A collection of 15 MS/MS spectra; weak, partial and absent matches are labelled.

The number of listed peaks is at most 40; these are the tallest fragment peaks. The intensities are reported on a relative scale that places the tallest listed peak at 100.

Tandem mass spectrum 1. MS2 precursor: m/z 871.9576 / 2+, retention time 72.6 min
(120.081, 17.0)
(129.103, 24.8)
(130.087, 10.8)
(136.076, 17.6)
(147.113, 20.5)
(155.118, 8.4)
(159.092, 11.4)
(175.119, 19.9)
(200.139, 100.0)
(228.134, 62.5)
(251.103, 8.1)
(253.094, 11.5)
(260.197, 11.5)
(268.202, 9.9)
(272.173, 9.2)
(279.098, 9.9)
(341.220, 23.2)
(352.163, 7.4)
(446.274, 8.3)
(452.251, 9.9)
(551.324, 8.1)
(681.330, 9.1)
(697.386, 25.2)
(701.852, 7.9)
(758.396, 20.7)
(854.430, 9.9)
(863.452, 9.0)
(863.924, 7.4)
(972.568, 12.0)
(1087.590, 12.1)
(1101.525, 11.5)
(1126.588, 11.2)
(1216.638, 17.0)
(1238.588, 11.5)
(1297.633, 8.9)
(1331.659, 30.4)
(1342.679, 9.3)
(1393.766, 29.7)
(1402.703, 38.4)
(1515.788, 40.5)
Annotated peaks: 147.113 (y1 +K), 260.197 (y2 +L), 446.274 (y3 +W), 972.568 (y8), 1087.590 (y9 +D), 1216.638 (y10 +E), 1331.659 (y11 +D), 1402.703 (y12 +A), 701.852 (y12++), 1515.788 (y13 +L), 758.396 (y13++), 228.134 (b2 +[+57.0215]-GI), 341.220 (b3 +L), 1101.525 (b10), 1297.633 (b12 +PV), 129.103 (y1-H2O), 130.087 (y1-NH3), 200.139 (a2), 863.452 (precursor-NH3++), 159.092 (imm. W)
Proposed peptide: [+57.0215]-GILADEDSSRPVWLK
Confidence in the match: 0.65

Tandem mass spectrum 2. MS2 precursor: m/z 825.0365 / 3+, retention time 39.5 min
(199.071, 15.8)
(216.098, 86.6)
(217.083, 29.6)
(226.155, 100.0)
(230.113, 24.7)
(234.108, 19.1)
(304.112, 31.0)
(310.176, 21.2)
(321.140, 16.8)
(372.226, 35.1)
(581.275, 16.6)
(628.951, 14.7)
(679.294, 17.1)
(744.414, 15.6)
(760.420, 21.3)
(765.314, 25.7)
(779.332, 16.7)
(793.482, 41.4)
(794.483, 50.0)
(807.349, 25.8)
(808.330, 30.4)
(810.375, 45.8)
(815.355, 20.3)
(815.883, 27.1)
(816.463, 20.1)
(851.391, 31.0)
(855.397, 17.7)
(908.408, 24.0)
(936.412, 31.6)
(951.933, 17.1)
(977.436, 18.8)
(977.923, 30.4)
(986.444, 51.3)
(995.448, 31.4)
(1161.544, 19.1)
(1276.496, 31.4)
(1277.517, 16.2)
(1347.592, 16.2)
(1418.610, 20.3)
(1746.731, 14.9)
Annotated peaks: 234.108 (y2 +QS), 321.140 (y3 +S), 226.155 (b2 +PK), 1161.544 (b11), 581.275 (b11++), 851.391 (b17++), 908.408 (b18++ +N), 951.933 (b19++ +S), 995.448 (b20++ +S), 216.098 (y2-H2O), 217.083 (y2-NH3), 304.112 (y3-NH3), 986.444 (b20-H2O++)
Proposed peptide: PKPPPNSEGEQGPNGSQNSSYSQS
Confidence in the match: 0.90
Bonds covered: 8 of 23; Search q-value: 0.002; From protein: Cyclin-C (CCNC, P24863); Taxon: Homo sapiens

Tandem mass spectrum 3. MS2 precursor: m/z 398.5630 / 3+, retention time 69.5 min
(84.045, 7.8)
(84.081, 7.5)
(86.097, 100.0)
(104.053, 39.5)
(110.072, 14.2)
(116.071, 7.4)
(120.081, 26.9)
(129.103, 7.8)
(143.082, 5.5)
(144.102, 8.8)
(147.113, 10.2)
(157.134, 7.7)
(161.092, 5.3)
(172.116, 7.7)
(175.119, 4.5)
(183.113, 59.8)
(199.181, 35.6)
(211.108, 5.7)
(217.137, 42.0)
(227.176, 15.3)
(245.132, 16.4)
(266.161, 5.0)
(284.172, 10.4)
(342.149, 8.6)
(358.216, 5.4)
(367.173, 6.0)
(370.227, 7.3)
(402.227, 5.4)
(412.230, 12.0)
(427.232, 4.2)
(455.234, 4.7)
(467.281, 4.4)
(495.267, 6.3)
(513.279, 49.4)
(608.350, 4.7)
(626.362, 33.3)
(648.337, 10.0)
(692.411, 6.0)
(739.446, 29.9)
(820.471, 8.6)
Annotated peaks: 147.113 (y1 +K), 284.172 (y2 +H), 412.230 (y4 +GA), 513.279 (y5 +T), 626.362 (y6 +I), 739.446 (y7 +L), 370.227 (y7++), 211.108 (b2 +[-18.0106]-EV), 342.149 (b3 +M), 455.234 (b4 +I), 129.103 (y1-H2O), 266.161 (y2-H2O), 495.267 (y5-H2O), 608.350 (y6-H2O), 84.045 (a1), 183.113 (a2), 199.181 (int(IL-CO)), 217.137 (int(MI-CO)), 227.176 (int(IL)), 245.132 (int(MI)), 358.216 (int(MIL)), 367.173 (int(TGAH)), 84.081 (imm. K-NH3), 86.097 (imm. L/I), 104.053 (imm. M), 110.072 (imm. H)
Proposed peptide: [-18.0106]-EVMILITGAHK
Confidence in the match: 0.75

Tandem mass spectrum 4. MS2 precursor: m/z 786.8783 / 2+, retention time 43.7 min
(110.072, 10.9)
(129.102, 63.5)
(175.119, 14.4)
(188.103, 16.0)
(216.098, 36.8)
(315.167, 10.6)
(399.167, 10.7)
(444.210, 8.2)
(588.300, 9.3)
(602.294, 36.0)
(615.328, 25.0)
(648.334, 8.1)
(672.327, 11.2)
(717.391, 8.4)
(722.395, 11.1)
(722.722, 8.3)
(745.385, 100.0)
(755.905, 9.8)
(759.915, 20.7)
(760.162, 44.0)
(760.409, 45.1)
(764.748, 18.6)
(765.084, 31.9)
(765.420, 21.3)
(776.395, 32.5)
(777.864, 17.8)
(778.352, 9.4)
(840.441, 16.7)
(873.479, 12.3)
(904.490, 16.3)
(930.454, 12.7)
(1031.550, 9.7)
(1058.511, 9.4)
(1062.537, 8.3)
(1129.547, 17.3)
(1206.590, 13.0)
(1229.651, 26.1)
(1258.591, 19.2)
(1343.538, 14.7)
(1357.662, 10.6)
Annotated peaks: 588.300 (y5), 930.454 (y8 +NEV), 1058.511 (y9 +Q), 1129.547 (y10 +A), 1258.591 (y11 +E), 1357.662 (y12 +V), 216.098 (b2 +[+57.0215]-SA), 315.167 (b3 +V), 444.210 (b4 +E), 129.102 (y1-H2O), 188.103 (a2)
Proposed peptide: [+57.0215]-SAVEAQNEVTENPK
Confidence in the match: 0.25

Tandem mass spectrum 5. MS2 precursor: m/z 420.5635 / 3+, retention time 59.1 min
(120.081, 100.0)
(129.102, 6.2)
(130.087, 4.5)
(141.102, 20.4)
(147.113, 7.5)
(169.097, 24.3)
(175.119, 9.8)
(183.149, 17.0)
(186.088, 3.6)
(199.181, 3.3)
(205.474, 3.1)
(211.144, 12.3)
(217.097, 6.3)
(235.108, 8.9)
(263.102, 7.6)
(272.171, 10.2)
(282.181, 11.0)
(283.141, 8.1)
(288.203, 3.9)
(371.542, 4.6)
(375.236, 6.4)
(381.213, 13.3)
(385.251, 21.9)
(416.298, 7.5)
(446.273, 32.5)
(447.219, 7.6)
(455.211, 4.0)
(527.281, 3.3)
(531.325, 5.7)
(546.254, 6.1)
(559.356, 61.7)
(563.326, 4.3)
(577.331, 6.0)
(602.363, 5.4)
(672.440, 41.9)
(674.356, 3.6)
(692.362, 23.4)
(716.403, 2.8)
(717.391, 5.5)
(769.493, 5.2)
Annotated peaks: 147.113 (y1 +K), 416.298 (y3 +LR), 531.325 (y4 +D), 602.363 (y5 +A), 717.391 (y6 +N[+0.9840]), 371.542 (y10+++), 129.102 (y1-H2O), 130.087 (y1-NH3), 283.141 (int(PGQ)), 120.081 (imm. F)
Proposed peptide: FPGQLN[+0.9840]ADLRK
Confidence in the match: 0.70
Competing matches: FPGQ[+0.9840]LNADLRK [0.05]
The site of the modification is ambiguous.

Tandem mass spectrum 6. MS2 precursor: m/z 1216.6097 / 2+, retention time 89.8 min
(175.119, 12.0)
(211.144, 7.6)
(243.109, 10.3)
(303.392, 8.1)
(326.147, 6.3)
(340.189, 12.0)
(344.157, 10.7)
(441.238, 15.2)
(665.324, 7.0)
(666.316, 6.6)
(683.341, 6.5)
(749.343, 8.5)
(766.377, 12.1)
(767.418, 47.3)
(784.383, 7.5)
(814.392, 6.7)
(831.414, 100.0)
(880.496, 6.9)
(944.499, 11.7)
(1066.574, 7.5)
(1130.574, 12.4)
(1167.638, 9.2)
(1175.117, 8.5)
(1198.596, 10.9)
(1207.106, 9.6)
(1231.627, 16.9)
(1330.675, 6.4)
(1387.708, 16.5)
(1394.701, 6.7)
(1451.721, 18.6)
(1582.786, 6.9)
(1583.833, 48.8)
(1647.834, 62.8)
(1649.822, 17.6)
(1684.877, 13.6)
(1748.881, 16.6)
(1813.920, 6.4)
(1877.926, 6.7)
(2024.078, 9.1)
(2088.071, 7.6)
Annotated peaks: 175.119 (y1 +R), 831.414 (y7), 944.499 (y8 +I), 1130.574 (y9 +W), 1231.627 (y10 +T), 1394.701 (y11 +Y), 1451.721 (y12 +G), 1647.834 (y14 +PV), 1748.881 (y15 +T), 1877.926 (y16 +E), 2088.071 (y18 +PL), 243.109 (b2 +QN), 344.157 (b3 +T), 683.341 (b6 +PLE), 784.383 (b7 +T), 767.418 (y7-CH4SO), 814.392 (y7-NH3), 880.496 (y8-CH4SO), 1066.574 (y9-CH4SO), 1387.708 (y12-CH4SO), 1583.833 (y14-CH4SO), 1684.877 (y15-CH4SO), 1813.920 (y16-CH4SO), 326.147 (b3-H2O), 665.324 (b6-H2O), 666.316 (b6-NH3), 766.377 (b7-H2O), 1582.786 (b14-H2O), 1207.106 (precursor-H2O++), 211.144 (int(PL)), 340.189 (int(PLE)), 441.238 (int(TPLE))
Proposed peptide: QNTPLETPVGYTWIPM[+15.9949]LQNGR as its M+1 isotope
Confidence in the match: 0.98
Bonds covered: 12 of 20; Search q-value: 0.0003; From protein: Dedicator of cytokinesis protein 7 (DOCK7, Q96N67); Taxon: Homo sapiens

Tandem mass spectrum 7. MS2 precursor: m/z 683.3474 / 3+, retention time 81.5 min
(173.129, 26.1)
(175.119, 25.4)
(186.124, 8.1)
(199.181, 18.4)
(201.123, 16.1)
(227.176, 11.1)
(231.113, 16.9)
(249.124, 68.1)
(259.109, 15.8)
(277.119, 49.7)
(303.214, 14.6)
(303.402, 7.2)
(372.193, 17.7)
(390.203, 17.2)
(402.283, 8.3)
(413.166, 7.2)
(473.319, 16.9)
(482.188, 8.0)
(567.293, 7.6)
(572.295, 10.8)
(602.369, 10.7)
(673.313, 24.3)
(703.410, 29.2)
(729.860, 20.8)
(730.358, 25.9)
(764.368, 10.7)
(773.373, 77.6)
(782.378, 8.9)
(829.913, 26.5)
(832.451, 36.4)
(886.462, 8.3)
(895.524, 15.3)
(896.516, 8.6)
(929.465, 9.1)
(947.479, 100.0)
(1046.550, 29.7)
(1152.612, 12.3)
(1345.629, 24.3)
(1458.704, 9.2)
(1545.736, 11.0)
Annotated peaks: 175.119 (y1 +R), 303.214 (y2 +K), 402.283 (y3 +V), 473.319 (y4 +A), 602.369 (y5 +E), 832.451 (y7 +ET), 947.479 (y8 +D), 1046.550 (y9 +V), 567.293 (y10++ +S), 673.313 (y12++ +D[-18.0106]D), 1458.704 (y13 +L), 729.860 (y13++), 1545.736 (y14 +S), 773.373 (y14++), 829.913 (y15++ +L), 886.462 (y16++ +L), 277.119 (b2 +EF), 390.203 (b3 +L), 703.410 (b6 +LSL), 1345.629 (b12), 929.465 (y8-H2O), 764.368 (y14-H2O++), 259.109 (b2-H2O), 372.193 (b3-H2O), 249.124 (a2), 173.129 (int(LS-CO)), 199.181 (int(LL-CO)), 201.123 (int(LS)), 227.176 (int(LL)), 413.166 (int(SLD[-18.0106]D)), 730.358 (y13++ 13C)
Proposed peptide: EFLLSLD[-18.0106]DSVDETEAVKR
Confidence in the match: 0.45
Competing matches: EFLLSLDD[-18.0106]SVDETEAVKR [0.45]
The site of the modification is ambiguous.
From protein: Serrate RNA effector molecule homolog (SRRT, Q9BXP5); Taxon: Homo sapiens

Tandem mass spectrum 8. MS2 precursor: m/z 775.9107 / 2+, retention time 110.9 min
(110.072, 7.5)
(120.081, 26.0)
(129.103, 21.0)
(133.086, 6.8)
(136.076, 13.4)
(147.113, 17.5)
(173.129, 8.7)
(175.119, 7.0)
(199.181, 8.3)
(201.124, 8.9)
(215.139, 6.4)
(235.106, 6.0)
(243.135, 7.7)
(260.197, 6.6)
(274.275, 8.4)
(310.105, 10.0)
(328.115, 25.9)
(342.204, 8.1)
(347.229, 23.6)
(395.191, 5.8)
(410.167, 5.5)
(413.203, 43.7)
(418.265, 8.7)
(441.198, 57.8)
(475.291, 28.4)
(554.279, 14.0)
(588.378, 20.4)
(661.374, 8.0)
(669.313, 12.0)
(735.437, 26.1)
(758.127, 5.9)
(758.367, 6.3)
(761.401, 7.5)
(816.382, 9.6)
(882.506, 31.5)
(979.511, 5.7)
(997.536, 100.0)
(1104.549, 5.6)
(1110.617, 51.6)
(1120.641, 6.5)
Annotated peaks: 147.113 (y1 +K), 260.197 (y2 +L), 347.229 (y3 +S), 418.265 (y4 +A), 475.291 (y5 +G), 588.378 (y6 +L), 735.437 (y7 +F), 882.506 (y8 +F), 997.536 (y9 +D), 1110.617 (y10 +I), 328.115 (b3 +[-18.0106]-ESE), 441.198 (b4 +I), 554.279 (b5 +I), 669.313 (b6 +D), 816.382 (b7 +F), 129.103 (y1-H2O), 979.511 (y9-H2O), 310.105 (b3-H2O), 413.203 (a4), 173.129 (int(SL-CO)), 201.124 (int(SL)), 215.139 (int(EI-CO)), 243.135 (int(EI)), 342.204 (int(IID)), 120.081 (imm. F)
Proposed peptide: [-18.0106]-ESEIIDFFLGASLK
Confidence in the match: 0.75

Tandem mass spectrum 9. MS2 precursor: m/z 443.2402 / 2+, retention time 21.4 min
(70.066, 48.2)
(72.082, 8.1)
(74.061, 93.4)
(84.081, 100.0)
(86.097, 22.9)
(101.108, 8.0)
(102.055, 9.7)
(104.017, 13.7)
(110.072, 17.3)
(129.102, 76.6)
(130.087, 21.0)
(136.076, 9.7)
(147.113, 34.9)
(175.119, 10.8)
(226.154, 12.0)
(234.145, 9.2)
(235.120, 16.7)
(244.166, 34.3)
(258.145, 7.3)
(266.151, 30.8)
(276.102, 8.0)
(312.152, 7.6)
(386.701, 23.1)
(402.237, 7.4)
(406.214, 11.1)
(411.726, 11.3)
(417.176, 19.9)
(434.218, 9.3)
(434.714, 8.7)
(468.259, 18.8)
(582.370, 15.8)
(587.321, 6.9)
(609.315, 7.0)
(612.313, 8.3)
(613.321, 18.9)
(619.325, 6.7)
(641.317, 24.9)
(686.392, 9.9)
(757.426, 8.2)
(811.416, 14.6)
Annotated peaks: 147.113 (y1 +K), 244.166 (y2 +P), 235.120 (b2 +PH), 641.317 (b5 +RYS), 129.102 (y1-H2O), 130.087 (y1-NH3), 226.154 (y2-H2O), 312.152 (b5-H2O++), 613.321 (a5), 70.066 (imm. P), 84.081 (imm. K-NH3), 101.108 (imm. K), 110.072 (imm. H), 136.076 (imm. Y)
Proposed peptide: PHRYSPK as its M+1 isotope
Confidence in the match: 0.30
Competing matches: RHPSYPK as its M+1 isotope [0.25]
More than one peptide fits the precursor and some of the fragments.

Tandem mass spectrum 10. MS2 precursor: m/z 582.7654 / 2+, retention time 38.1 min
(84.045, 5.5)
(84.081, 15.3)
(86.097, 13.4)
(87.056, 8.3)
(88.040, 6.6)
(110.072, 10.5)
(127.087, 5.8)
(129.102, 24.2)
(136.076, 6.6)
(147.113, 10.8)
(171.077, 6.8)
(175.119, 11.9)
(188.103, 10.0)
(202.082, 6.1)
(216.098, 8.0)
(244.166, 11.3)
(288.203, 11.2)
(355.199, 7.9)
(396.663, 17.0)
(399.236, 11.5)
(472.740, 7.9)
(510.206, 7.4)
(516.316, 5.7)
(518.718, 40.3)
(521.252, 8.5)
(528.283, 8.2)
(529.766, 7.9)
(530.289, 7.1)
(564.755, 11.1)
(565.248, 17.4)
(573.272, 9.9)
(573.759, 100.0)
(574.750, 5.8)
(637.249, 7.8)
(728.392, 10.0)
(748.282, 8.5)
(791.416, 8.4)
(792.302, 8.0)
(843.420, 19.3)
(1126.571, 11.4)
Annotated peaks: 147.113 (y1 +K), 244.166 (y2 +P), 637.249 (y5 +PE[+37.9469]E), 399.236 (b3 +RLE), 528.283 (b4 +E), 396.663 (b6++ +PE[+37.9469]), 129.102 (y1-H2O), 355.199 (y3-H2O), 748.282 (y6-H2O), 573.759 (precursor-H2O++), 84.045 (imm. E-H2O), 84.081 (imm. K-NH3), 86.097 (imm. L/I)
Proposed peptide: RLEEPEEPK, carrying a calcium ion in place of two protons (+37.947 Da) at an undetermined site
Confidence in the match: 0.90
From protein: Eukaryotic translation initiation factor 3 subunit J (EIF3J, O75822); Taxon: Homo sapiens

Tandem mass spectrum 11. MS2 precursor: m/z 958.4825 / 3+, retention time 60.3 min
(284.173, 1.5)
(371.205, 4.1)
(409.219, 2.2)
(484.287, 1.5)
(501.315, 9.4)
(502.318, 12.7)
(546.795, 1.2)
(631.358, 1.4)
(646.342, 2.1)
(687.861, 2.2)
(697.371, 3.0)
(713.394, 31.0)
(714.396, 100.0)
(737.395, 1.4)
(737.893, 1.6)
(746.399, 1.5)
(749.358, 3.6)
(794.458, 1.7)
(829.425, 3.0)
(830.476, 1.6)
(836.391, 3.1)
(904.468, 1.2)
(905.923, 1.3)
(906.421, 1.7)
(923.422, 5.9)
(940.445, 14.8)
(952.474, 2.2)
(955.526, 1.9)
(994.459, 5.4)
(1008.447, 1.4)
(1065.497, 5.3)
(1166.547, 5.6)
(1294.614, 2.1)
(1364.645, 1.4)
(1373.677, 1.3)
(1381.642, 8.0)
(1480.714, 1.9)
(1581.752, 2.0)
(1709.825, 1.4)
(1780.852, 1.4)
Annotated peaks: 409.219 (y3 +AYR), 749.358 (y6 +PQD), 836.391 (y7 +S), 923.422 (y8 +S), 994.459 (y9 +A), 1065.497 (y10 +A), 1166.547 (y11 +T), 1294.614 (y12 +Q), 1381.642 (y13 +S), 1480.714 (y14 +V), 1581.752 (y15 +T), 1709.825 (y16 +Q), 1780.852 (y17 +A), 371.205 (b3 +KNQ), 955.526 (b9), 546.795 (b10++ +H), 646.342 (b12++ +AQ), 746.399 (b14++ +TV), 904.468 (b17++ +SQT), 687.861 (b13-H2O++), 737.395 (b14-H2O++), 737.893 (b14-NH3++), 952.474 (precursor-NH3+++)
Proposed peptide: KNQTALDALHAQTVSQTAASSPQDAYR as its M+1 isotope
Confidence in the match: 0.99
Bonds covered: 15 of 26; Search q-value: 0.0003; From protein: Histone-lysine N-methyltransferase, H3 lysine-79 specific (DOT1L, Q8TEK3); Taxon: Homo sapiens

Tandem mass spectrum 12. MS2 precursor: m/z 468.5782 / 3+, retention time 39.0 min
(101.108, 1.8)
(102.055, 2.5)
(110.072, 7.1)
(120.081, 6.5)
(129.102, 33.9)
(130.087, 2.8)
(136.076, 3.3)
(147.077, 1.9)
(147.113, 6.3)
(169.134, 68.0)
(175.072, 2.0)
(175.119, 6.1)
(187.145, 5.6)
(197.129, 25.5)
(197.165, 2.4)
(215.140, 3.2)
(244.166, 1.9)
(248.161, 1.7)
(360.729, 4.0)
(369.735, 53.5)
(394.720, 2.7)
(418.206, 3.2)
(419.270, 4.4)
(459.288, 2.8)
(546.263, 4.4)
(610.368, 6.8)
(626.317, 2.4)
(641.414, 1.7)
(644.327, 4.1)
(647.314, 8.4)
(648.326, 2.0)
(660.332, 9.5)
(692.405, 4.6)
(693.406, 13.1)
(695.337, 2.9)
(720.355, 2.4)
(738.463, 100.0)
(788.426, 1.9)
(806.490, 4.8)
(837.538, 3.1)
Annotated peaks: 175.119 (y1 +R), 418.206 (y3 +NE), 546.263 (y4 +Q), 647.314 (y5 +T), 644.327 (b6), 626.317 (b6-H2O), 101.108 (a1), 102.055 (imm. E)
Proposed peptide: KLEN[+0.9840]GTITQNER
Confidence in the match: 0.85
Bonds covered: 5 of 11; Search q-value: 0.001; From protein: Inositol 1,4,5-trisphosphate-gated calcium channel ITPR2 (ITPR2, Q14571); Taxon: Homo sapiens

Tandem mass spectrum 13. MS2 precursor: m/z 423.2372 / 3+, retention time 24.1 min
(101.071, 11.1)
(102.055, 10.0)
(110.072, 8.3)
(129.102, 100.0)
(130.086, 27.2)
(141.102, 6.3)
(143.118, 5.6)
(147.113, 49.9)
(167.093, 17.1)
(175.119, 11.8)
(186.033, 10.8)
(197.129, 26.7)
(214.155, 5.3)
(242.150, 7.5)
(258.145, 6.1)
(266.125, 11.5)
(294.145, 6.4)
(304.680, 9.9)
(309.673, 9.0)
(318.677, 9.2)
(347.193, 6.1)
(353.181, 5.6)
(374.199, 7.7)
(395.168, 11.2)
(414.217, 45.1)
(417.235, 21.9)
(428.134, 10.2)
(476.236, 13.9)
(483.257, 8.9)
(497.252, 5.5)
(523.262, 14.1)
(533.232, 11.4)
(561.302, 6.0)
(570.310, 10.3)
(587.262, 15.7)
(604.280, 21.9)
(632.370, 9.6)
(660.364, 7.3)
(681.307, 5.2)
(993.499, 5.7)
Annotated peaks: 147.113 (y1 +K), 266.125 (b2 +[+57.0215]-HA), 395.168 (b3 +E), 523.262 (b4 +K), 318.677 (b5++ +I), 993.499 (b8 +EEV), 497.252 (b8++), 561.302 (b9++ +K), 129.102 (y1-H2O), 130.086 (y1-NH3), 309.673 (b5-H2O++), 167.093 (a1), 417.235 (precursor-H2O+++), 102.055 (imm. E), 110.072 (imm. H)
Proposed peptide: [+57.0215]-HAEKIEEVKK
Confidence in the match: 0.65

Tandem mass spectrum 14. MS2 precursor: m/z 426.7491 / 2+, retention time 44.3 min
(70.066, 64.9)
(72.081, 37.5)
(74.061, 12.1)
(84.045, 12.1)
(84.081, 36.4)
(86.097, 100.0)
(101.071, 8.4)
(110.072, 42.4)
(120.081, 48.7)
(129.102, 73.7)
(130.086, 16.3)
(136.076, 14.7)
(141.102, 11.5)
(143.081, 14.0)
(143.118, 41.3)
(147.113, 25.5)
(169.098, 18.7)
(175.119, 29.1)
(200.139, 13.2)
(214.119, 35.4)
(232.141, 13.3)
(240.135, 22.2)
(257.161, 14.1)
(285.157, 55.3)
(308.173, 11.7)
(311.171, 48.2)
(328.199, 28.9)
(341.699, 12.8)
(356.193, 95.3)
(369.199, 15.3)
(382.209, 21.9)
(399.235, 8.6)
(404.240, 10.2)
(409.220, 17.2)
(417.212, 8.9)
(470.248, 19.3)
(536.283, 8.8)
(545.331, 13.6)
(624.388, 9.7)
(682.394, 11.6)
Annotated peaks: 147.113 (y1 +K), 545.331 (y5), 682.394 (y6 +H), 341.699 (y6++), 308.173 (b2 +[+57.0215]-LH), 536.283 (b4 +VE), 129.102 (y1-H2O), 130.086 (y1-NH3), 200.139 (y2-H2O), 143.118 (a1), 72.081 (imm. V), 84.045 (imm. E-H2O), 84.081 (imm. K-NH3), 86.097 (imm. L/I), 110.072 (imm. H)
Proposed peptide: [+57.0215]-LHVEVAK
Confidence in the match: 0.55

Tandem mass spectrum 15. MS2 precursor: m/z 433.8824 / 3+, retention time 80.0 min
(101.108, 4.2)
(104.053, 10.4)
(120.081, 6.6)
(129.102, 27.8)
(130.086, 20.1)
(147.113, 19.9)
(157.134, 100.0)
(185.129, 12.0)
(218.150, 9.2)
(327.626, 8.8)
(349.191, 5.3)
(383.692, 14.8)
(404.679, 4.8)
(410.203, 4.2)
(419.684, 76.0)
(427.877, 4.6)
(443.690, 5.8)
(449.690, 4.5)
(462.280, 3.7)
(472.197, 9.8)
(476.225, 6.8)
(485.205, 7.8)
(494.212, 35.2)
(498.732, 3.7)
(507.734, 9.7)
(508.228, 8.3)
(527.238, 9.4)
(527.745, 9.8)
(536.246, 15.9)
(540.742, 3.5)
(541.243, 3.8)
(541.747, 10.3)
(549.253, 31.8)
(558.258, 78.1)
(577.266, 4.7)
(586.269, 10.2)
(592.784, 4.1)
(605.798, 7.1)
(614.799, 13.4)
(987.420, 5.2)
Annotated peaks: 147.113 (y1 +K), 218.150 (y2 +A), 349.191 (y3 +M), 507.734 (y10++), 558.258 (y11++ +T), 614.799 (y12++ +I), 410.203 (y12+++), 185.129 (b2 +AI), 129.102 (y1-H2O), 130.086 (y1-NH3), 498.732 (y10-H2O++), 549.253 (y11-H2O++), 605.798 (y12-H2O++), 157.134 (a2), 427.877 (precursor-H2O+++), 101.108 (imm. K), 104.053 (imm. M)
Proposed peptide: AITGASLADIMAK with a calcium ion in place of two protons (+37.947 Da) (unlocalised)
Confidence in the match: 0.90
From protein: Large ribosomal subunit protein eL24 (RPL24, P83731); Taxon: Homo sapiens

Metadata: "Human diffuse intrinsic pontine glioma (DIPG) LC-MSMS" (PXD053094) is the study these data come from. The analysed material came from Homo sapiens. Sample details: material: anti-Flag immunoprecipitate from whole-cell lysate; extract: Flag affinity pull-down, SDS-PAGE gel bands. Digestion enzyme: trypsin. Fragment spectra were generated by HCD and measured on Q Exactive HF.